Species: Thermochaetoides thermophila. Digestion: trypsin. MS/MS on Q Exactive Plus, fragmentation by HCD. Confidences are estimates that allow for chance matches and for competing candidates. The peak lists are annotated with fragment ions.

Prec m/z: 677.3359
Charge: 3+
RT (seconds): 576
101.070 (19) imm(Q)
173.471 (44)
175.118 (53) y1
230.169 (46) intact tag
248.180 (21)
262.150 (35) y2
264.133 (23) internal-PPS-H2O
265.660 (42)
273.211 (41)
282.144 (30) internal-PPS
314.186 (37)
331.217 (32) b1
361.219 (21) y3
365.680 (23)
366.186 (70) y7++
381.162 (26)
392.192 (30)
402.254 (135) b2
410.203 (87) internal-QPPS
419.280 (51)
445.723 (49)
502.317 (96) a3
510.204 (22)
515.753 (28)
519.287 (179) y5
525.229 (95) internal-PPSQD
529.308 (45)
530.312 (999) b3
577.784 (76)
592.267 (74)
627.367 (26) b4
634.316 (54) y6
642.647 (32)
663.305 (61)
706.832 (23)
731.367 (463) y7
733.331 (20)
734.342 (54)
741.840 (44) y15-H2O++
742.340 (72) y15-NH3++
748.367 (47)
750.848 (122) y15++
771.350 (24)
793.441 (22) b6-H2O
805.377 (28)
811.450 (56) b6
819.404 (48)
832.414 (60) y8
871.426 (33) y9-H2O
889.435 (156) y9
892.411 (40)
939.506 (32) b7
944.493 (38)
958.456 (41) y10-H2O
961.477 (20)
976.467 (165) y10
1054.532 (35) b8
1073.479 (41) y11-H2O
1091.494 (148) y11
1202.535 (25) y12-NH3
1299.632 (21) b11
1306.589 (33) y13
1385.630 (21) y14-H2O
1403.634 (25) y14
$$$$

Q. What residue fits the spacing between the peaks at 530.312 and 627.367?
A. The peaks are 97.055 apart, matching proline (P) with residue mass 97.053.

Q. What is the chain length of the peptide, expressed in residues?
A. Residues: 18.

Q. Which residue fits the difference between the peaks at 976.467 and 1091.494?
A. A residue mass of 115.027, that of aspartate (D), matches the observed gap of 115.027.

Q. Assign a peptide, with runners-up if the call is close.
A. (+229.16)-TAQPPSQDSGTPDSAVSR 99%

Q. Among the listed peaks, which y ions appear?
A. y1, y2, y3, y5, y6, y7, y8, y9, y10, y11, y13, y14 and y15.